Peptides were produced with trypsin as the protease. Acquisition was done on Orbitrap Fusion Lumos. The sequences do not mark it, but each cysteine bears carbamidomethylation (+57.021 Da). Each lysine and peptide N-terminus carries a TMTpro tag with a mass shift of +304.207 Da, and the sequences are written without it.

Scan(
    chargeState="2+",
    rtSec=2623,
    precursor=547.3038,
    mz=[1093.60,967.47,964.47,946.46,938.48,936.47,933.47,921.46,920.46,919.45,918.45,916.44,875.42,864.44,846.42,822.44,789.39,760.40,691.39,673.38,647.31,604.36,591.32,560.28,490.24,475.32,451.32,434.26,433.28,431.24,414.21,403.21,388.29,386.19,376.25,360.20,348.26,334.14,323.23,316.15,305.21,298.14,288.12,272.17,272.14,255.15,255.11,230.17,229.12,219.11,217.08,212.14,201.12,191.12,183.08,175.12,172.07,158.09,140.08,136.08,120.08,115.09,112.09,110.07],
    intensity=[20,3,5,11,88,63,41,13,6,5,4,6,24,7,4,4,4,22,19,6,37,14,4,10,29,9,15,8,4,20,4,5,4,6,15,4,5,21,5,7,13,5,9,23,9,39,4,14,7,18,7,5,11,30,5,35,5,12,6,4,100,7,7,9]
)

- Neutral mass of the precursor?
  1092.593 Da, the result of (m/z minus 1.00728) times 2.

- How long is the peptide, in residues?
  7 amino acid residues.

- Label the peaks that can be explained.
  y1 at 175.12 | y2 at 272.17 | y3 at 403.21 | y4 at 490.24 | b1 at 376.25 | b2 at 475.32 | b3 at 604.36 | b4 at 691.39 | b5 at 822.44 | y1-NH3 at 158.09 | y2-NH3 at 255.15 | y3-NH3 at 386.19 | b4-H2O at 673.38 | a1 at 348.26 | precursor at 1093.60 | internal VES-H2O at 298.14 | internal VES at 316.15 | imm R-NH3 at 112.09 | cleaved tag at 305.21

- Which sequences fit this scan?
  AVESMPR
P(correct): 0.99

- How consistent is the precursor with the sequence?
  Using the theoretical m/z of 547.3034, one obtains an error of +0.8 ppm.